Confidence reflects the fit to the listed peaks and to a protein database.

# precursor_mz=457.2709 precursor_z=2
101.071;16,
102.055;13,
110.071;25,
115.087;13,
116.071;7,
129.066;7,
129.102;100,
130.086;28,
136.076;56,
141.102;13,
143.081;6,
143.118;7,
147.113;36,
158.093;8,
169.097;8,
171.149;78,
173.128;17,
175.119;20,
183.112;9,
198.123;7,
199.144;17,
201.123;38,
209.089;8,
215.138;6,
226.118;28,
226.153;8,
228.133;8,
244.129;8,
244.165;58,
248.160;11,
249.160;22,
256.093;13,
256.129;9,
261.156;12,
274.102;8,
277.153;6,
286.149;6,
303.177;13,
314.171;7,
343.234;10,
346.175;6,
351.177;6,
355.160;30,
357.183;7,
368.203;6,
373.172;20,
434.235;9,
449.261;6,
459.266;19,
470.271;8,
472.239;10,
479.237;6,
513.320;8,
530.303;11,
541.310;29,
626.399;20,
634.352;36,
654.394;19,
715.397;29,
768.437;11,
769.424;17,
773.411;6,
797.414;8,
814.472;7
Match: VVDASVVPK (secure, 99%)
PTMs: none
Formula: C41H72N10O13
Precursor error: -0.9 ppm
Bonds covered: 7 of 8
Organism: Chlorella vulgaris
Neutral mass: 912.527 Da
Assigned peaks: y1 = 147.113, y2 = 244.165, y3 = 343.234, y7 = 715.397, y8 = 814.472, b2 = 199.144, b3 = 314.171, b5 = 472.239, y1-H2O = 129.102, y1-NH3 = 130.086, y2-H2O = 226.153, a2 = 171.149, int(DAS-H2O) = 256.093, int(DAS) = 274.102, int(VDAS) = 373.172

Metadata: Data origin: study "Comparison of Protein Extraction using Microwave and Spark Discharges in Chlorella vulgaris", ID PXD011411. Derived from Chlorella vulgaris. Sample details: material: whole cells; treatment: spark discharge; extract: pellet; time: directly processed. Protein digestion was performed with trypsin. Acquisition details: instrument Q Exactive, fragmentation HCD.